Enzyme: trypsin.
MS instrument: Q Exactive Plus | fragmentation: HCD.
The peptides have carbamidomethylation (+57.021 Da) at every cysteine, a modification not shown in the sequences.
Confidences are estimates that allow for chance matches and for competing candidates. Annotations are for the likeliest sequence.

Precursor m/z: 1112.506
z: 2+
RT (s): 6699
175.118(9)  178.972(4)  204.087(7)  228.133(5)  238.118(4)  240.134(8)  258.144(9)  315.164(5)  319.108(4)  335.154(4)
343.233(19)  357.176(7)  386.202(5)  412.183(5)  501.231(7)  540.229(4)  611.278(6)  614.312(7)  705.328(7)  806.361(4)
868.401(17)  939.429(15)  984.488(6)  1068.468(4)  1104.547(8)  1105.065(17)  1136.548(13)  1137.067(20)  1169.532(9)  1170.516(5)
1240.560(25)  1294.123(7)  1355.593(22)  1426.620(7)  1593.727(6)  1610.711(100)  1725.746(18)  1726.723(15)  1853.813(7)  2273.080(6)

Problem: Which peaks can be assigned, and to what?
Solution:
y1 +R 175.118
y2 +C 335.154
y5 +QEL 705.328
y6 +Y 868.401
y7 +A 939.429
y8 +E 1068.468
y9 +T 1169.532
y10 +A 1240.560
y11 +D 1355.593
y12 +A 1426.620
y14 +PS 1610.711
y15 +D 1725.746
y17 +GA 1853.813
b3 +LSG 258.144
b7 614.312
b3-18 240.134
internal GLG 228.133
internal SGLG 315.164
internal LGAD 357.176

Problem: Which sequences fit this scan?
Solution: LSGLGADPSADATEAYQELCR (fairly high, 90%)

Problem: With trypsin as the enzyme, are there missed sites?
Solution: It has none.

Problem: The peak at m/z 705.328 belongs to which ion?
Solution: The ion y5 accounts for m/z 705.328: the last 5 residues (QELCR), charge 1+.